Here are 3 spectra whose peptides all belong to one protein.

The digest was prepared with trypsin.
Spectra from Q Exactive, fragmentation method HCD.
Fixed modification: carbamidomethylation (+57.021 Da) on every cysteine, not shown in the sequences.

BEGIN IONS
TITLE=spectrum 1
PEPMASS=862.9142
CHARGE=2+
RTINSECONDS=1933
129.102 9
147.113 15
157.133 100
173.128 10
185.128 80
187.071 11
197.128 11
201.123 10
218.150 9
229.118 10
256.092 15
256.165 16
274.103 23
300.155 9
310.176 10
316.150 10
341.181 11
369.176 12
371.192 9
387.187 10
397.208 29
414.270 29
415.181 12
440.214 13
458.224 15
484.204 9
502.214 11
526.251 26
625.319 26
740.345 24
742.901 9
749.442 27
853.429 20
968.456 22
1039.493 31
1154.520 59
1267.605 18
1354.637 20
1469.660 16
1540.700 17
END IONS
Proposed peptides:
1) AIADSLDADIDVESYK 99%
Peak identities:
- a2, 157.133
- b2, 185.128
- y10, 1154.520
- y9, 1039.493
- y3, 397.208
- y5, 625.319
- y4, 526.251
- y6, 740.345
- int ADS, 274.103
- y8, 968.456
- y12, 1354.637
- y7, 853.429
- y11, 1267.605
- y14, 1540.700
- y13, 1469.660
- b3, 256.165
- y1, 147.113
- b5, 458.224
- int ADS-H2O, 256.092
- b5-H2O, 440.214
- int LDAD, 415.181
- int AD, 187.071
- y2, 310.176
- int SL, 201.123
- int DSL, 316.150
- int IADS, 387.187
- int SL-CO, 173.128
- int LD, 229.118
- int IAD, 300.155
- y1-H2O, 129.102
- b4, 371.192

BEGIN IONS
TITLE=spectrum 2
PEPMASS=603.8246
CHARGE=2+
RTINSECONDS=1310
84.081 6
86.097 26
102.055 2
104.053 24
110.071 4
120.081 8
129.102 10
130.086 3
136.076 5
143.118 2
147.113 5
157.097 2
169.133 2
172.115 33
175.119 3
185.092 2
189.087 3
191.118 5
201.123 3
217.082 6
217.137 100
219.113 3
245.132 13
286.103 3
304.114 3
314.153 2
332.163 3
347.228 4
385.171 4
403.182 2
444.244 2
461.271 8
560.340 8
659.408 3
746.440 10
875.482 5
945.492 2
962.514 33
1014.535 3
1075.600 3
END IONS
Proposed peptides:
1) MISESVVNSLK 99%
Peak identities:
- a2, 217.137
- y9, 962.514
- L/I immonium, 86.097
- M immonium, 104.053
- b2, 245.132
- y7, 746.440
- y1-H2O, 129.102
- y5, 560.340
- y4, 461.271
- K-NH3 immonium, 84.081
- int SE, 217.082
- y1, 147.113
- y8, 875.482
- y3, 347.228
- int SE-CO, 189.087
- int SES, 304.114
- int SES-H2O, 286.103
- int IS, 201.123
- y1-NH3, 130.086
- y6, 659.408
- y10, 1075.600
- b3, 332.163
- E immonium, 102.055
- int SESV, 403.182
- y4-NH3, 444.244
- y9-NH3, 945.492
- b3-H2O, 314.153

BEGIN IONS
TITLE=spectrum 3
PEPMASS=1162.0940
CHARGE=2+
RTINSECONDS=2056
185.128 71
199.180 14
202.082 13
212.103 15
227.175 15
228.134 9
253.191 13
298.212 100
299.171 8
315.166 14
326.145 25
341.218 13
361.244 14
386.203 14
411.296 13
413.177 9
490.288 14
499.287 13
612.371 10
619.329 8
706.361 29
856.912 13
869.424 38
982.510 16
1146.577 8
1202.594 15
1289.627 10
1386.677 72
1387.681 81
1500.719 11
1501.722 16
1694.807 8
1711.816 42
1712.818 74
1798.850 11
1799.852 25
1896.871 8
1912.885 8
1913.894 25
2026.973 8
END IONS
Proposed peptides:
1) AIIINSPNNPSGYIYSEETLK 99%
Peak identities:
- b3, 298.212
- y12 13C, 1387.681
- y15 13C, 1712.818
- y12, 1386.677
- b2, 185.128
- y15, 1711.816
- y7, 869.424
- y6, 706.361
- int PNN, 326.145
- y8, 982.510
- y13 13C, 1501.722
- y10, 1202.594
- int II, 227.175
- int PN, 212.103
- int II-CO, 199.180
- y4, 490.288
- int INS, 315.166
- y3, 361.244
- int IIN, 341.218
- b4, 411.296
- int NS, 202.082
- y13, 1500.719
- y16, 1798.850
- b6, 612.371
- y11, 1289.627
- int IN, 228.134
- int NSPN, 413.177
- y17, 1912.885
- y5, 619.329

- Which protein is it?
  Aminotransferase (Cthe_0580, A3DCY7, Acetivibrio thermocellus).

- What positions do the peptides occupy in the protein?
  MISESVVNSLK (1-11), AIIINSPNNPSGYIYSEETLK (172-192), AIADSLDADIDVESYK (292-307).

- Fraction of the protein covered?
  12% of the sequence (48 out of 397 residues).